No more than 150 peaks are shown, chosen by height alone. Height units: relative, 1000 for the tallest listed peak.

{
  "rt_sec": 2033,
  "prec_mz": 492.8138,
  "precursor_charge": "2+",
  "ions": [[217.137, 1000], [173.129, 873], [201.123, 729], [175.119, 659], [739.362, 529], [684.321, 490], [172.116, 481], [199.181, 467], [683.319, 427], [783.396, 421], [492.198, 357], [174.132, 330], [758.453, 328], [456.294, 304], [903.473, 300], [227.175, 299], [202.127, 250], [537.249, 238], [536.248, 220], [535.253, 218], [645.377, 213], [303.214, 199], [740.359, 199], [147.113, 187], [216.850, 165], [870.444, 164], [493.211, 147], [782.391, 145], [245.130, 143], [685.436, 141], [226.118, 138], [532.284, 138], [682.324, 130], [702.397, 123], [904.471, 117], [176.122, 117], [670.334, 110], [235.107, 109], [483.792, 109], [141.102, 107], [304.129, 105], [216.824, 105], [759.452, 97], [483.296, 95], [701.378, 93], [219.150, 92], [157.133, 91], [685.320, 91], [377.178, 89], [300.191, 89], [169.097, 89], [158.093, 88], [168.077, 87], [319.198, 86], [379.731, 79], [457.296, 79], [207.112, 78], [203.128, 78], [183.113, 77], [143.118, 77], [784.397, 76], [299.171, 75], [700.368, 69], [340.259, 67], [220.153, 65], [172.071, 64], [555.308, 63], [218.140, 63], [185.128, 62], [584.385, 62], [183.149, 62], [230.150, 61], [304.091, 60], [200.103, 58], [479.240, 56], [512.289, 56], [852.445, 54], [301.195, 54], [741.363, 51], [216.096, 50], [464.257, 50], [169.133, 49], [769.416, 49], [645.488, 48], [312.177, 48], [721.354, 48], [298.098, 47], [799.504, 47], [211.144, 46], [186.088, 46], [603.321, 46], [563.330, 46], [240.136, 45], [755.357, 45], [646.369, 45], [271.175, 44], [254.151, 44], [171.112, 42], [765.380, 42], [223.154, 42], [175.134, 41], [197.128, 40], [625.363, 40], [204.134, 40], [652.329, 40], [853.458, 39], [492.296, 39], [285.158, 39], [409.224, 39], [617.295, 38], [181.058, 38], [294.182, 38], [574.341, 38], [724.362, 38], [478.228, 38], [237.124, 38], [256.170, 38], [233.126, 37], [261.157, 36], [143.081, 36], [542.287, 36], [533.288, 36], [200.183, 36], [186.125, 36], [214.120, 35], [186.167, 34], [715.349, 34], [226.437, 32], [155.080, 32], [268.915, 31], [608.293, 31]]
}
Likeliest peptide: LLLLNDKR
Match probability: 0.90
Chemical formula: C44H81N13O12; Protein: Kinesin-like protein (KIF5C, F6RAG5); Protein positions: 777-784; Organism: Bos taurus; Order taken from the database: N5-D6
Marked peaks: {"175.119": "y1 +R", "303.214": "y2 +K", "532.284": "y4 +ND", "758.453": "y6 +LL", "379.731": "y6^2", "227.175": "b2 +LL", "340.259": "b3 +L", "158.093": "y1-17", "199.181": "a2", "176.122": "y1 M+1", "200.183": "a2 M+1", "533.288": "y4 M+1", "759.452": "y6 M+1"}

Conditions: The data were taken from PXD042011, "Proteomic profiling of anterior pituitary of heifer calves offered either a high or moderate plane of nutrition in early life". organism=Bos taurus. Conditions of this sample: material: anterior pituitary; time: 21 weeks of age. Peptides were produced with trypsin as the protease. Fragmentation by HCD; spectra measured on Q Exactive HF.